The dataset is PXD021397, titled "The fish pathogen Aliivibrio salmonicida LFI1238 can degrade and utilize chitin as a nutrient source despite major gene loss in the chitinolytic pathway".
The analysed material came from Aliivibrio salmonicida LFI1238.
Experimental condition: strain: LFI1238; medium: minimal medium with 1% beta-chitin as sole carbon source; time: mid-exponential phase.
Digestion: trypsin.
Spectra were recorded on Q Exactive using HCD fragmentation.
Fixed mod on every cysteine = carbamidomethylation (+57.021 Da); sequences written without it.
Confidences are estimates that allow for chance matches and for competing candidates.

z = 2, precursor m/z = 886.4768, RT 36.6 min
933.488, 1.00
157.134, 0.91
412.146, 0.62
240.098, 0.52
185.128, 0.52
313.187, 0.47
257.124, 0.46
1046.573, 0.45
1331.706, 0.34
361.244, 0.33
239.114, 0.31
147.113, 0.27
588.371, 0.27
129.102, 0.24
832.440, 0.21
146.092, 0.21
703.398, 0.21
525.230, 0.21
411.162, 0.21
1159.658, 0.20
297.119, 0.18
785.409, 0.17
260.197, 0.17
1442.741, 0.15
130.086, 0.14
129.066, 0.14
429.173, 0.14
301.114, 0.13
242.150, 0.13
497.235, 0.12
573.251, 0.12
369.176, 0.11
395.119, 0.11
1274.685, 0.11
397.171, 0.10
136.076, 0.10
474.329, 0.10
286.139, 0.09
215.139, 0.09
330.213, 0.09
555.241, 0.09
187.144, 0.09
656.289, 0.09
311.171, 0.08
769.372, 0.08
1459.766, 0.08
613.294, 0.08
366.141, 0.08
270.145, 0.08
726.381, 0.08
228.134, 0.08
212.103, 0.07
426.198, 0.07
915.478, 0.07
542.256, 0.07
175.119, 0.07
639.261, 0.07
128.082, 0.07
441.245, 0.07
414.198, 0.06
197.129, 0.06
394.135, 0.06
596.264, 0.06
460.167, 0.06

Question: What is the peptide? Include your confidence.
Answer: AIQQGDLITEDNLTIK (prob. 0.99)

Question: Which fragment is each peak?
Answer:
y1 +K 147.113
y2 +I 260.197
y3 +T 361.244
y4 +L 474.329
y5 +N 588.371
y6 +D 703.398
y7 +E 832.440
y8 +T 933.488
y9 +I 1046.573
y10 +L 1159.658
y11 +D 1274.685
y12 +G 1331.706
y13 +Q 1459.766
b2 +AI 185.128
b3 +Q 313.187
b4 +Q 441.245
b6 +GD 613.294
b7 +L 726.381
y1-H2O 129.102
y1-NH3 130.086
y8-H2O 915.478
y13-NH3 1442.741
y14-H2O^2+ 785.409
b6-NH3 596.264
a2 157.134
int IT-CO 187.144
int IT-H2O 197.129
int IT 215.139
int NL 228.134
int IQ 242.150
int QQ 257.124
int GDL 286.139
int QGD 301.114
int QGDL 414.198
int QQGD 429.173
int TEDN 460.167

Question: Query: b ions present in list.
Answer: b2, b3, b4, b6 and b7.